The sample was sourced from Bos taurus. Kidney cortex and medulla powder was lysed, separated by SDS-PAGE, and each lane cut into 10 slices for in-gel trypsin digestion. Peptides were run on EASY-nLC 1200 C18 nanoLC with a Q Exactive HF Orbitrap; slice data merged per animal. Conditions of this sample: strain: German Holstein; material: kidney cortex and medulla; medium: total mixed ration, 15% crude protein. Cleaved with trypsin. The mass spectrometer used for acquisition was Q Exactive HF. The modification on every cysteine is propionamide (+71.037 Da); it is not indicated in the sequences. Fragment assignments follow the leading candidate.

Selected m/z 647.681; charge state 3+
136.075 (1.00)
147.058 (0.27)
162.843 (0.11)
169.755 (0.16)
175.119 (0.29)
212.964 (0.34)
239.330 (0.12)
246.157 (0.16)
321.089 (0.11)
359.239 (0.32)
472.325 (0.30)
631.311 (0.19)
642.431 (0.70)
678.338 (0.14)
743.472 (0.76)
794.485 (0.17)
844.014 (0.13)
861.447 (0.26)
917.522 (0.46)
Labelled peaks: 175.119 is y1 | 246.157 is y2 | 359.239 is y3 | 472.325 is y4 | 642.431 is y6 | 743.472 is y7 | 917.522 is y8 | 861.447 is b9 | 631.311 is b6-17 | 136.075 is Y immonium
What it could be:
* VGLTNYAAAYCTGLLLAR: 0.90
Monoisotopic mass: 1940.0190 Da
Bonds covered: 8 of 17
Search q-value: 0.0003
Protein: Large ribosomal subunit protein uL18 (RPL5, Q58DW5)
Position in protein: 90-107
Taxon: Bos taurus
Stretches of unproven order: V1-A9, G13-L14